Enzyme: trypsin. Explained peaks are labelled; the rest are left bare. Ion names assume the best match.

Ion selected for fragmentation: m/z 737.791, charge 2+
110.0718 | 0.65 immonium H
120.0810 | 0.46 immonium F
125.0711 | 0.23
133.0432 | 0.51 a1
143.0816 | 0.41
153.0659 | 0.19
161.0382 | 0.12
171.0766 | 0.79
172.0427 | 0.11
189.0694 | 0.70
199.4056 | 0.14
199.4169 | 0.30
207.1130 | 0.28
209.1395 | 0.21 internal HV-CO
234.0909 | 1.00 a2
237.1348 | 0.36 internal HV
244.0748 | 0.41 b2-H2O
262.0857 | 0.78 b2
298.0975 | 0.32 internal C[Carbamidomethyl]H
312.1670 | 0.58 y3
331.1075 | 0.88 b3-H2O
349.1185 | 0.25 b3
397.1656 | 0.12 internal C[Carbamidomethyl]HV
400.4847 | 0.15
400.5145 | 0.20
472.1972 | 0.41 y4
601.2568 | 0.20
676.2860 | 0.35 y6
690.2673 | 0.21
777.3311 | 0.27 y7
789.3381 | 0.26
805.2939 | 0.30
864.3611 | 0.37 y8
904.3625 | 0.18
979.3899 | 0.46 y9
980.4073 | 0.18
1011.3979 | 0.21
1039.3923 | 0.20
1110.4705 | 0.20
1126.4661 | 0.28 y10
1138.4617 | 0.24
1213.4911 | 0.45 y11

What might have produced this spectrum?
C[Carbamidomethyl]TSFDSTGFC[Carbamidomethyl]HVG
Conf.: 0.99
Alternative assignments: none in contention

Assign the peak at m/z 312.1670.
The peak at m/z 312.1670 comes from y3, that is, the last 3 residues (HVG), charge 1+.

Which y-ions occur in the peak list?
y3, y4, y6, y7, y8, y9, y10 and y11.